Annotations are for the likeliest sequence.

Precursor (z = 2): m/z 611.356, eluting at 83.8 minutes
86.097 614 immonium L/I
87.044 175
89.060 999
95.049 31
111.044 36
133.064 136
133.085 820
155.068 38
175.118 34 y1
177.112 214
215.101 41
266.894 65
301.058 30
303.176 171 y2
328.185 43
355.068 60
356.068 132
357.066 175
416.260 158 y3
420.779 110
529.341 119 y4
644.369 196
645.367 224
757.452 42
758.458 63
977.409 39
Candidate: NLHNLTLLQR
Confidence: probable
Close rivals: none
Molecular formula: C53H92N18O15
Calculated mass: 1220.6990 Da
Backbone bonds with an ion: 4 of 9
Neutral mass: 1220.697 Da

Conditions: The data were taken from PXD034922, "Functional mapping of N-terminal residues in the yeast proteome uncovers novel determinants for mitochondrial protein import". Sample origin: Saccharomyces cerevisiae. The study tests whether N-terminal acetyltransferases NatA, NatB and NatC bind translating ribosomes that make specific sets of proteins, especially mitochondrial precursors for NatC. Protein A-tagged catalytic subunits (Ard1p, Nat3p, Mak3p) were immunoprecipitated by selective translating ribosome affinity purification, with an untagged strain as control. Co-purified proteins were identified by label-free LC-MS/MS in two independent experiments. Peptides were produced with trypsin as the protease. The mass spectrometer used was Q Exactive, with HCD as the fragmentation method.